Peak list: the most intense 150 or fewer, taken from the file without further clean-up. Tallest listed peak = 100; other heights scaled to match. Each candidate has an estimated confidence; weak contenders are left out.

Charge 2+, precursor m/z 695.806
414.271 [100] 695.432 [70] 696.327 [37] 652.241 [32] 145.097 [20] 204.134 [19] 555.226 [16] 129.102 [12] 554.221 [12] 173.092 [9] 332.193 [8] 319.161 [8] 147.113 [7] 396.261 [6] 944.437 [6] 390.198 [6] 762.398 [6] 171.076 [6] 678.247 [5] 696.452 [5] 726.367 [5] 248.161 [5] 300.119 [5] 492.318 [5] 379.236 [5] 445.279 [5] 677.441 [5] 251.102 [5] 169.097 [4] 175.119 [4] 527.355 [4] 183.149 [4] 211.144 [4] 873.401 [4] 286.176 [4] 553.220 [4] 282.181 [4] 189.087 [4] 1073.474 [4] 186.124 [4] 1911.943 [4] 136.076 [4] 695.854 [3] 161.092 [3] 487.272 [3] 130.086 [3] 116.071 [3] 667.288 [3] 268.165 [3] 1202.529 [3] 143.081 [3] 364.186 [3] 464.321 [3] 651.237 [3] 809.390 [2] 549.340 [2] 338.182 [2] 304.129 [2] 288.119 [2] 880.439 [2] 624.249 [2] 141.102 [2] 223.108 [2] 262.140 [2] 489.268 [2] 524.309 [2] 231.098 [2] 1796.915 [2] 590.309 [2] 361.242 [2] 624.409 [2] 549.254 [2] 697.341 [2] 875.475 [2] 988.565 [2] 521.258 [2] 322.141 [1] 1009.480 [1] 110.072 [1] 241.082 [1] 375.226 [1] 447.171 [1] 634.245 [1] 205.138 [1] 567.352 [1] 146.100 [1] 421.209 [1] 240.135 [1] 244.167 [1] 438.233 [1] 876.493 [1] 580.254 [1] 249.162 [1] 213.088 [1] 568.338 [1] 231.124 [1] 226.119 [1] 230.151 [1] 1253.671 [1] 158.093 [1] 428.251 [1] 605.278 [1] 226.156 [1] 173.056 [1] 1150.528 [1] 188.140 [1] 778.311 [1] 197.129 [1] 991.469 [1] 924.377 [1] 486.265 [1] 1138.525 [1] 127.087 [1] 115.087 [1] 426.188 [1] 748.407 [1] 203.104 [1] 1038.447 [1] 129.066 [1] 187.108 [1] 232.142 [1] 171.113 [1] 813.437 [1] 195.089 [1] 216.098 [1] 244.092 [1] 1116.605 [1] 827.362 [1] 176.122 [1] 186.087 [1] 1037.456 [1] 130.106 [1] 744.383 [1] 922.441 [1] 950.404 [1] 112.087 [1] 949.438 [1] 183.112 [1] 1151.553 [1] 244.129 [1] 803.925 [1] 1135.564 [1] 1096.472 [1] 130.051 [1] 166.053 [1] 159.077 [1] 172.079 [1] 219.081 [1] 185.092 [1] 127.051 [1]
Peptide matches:
  STEEAM(+15.99)SDYITK [0.90]
Calculated monoisotopic mass: 1389.5970 Da; Explained intensity: 13%; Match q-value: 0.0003; Protein: ACB domain-containing protein (LOC100830841, I1I1B4); Protein positions: 67-78
Peak assignments:
147.113: y1
248.161: y2
361.242: y3
524.309: y4
726.367: y6
873.401: y7
944.437: y8
1073.474: y9
1202.529: y10
189.087: b2
447.171: b4
129.102: y1-H2O
130.086: y1-NH3
230.151: y2-H2O
880.439: y8-CH4SO
1009.480: y9-CH4SO
1138.525: y10-CH4SO
171.076: b2-H2O
300.119: b3-H2O
161.092: a2
136.076: imm Y
130.106: y1-H2O isotope
172.079: b2-H2O isotope
249.162: y2 isotope

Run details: The specimen is from Brachypodium distachyon. Sample conditions: material: leaf; health: healthy; extract: co-immunoprecipitation eluate, in-gel trypsin digest. The sample was digested using trypsin. Measurements were performed with Q Exactive HF as the instrument. Peaks come from MaxQuant's processed lists, in which most multiply charged fragments are given as 1+.